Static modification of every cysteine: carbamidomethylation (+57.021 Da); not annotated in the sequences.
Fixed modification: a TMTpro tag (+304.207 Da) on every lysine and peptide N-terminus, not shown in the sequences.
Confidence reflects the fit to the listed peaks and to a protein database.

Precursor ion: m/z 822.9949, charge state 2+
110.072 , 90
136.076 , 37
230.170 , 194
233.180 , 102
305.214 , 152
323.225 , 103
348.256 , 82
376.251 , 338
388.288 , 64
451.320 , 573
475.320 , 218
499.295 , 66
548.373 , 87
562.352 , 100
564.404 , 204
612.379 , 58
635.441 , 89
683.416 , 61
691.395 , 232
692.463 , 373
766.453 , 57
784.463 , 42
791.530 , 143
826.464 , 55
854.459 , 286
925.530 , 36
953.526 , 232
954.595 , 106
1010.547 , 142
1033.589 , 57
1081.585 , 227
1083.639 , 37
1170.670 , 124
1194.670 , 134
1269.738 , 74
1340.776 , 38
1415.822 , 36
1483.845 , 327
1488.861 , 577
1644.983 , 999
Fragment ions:
m/z 1644.983: precursor
m/z 451.320: y1
m/z 692.463: y4
m/z 376.251: b1
m/z 854.459: b5
m/z 953.526: b6
m/z 691.395: b4
m/z 1081.585: b8
m/z 475.320: b2
m/z 564.404: y2
m/z 305.214: whole tag
m/z 791.530: y5
m/z 1010.547: b7
m/z 1194.670: b9
m/z 1170.670: y8
m/z 954.595: y6
m/z 562.352: b3
m/z 635.441: y3
m/z 348.256: a1
m/z 1269.738: y9
m/z 826.464: a5
m/z 136.076: immonium Y
m/z 1083.639: y7
m/z 925.530: a6
Best candidate: AVSEYVGAIK
Confidence: secure
Theoretical neutral mass: 1643.9744 Da
Intensity explained: 72%
Bond coverage: 9 of 9
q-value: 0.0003
Protein match: Constitutive coactivator of PPAR-gamma-like protein 2 isoform X1 (FAM120C, A0A9F2KU11)
Location: 328-337
Organism: Python bivittatus
Order not shown by the fragments: none

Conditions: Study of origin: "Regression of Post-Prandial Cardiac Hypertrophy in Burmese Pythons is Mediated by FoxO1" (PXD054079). The sample analysed here came from Python bivittatus. The study asks how post-prandial cardiac hypertrophy in Burmese pythons regresses during fasting after a meal. Python ventricular tissue from several feeding timepoints (2 pythons per timepoint, 2 preparations per ventricle) was profiled by TMT-based proteomics alongside transcriptomics, and FoxO1 function was tested in cultured cardiomyocytes treated with post-fed python plasma. Experimental condition: material: heart ventricle tissue; mixed: pooled feeding timepoints (TMT multiplex). Enzyme: trypsin. Recorded on Q Exactive HF-X. Note that fragments of known charge are reported as if singly charged.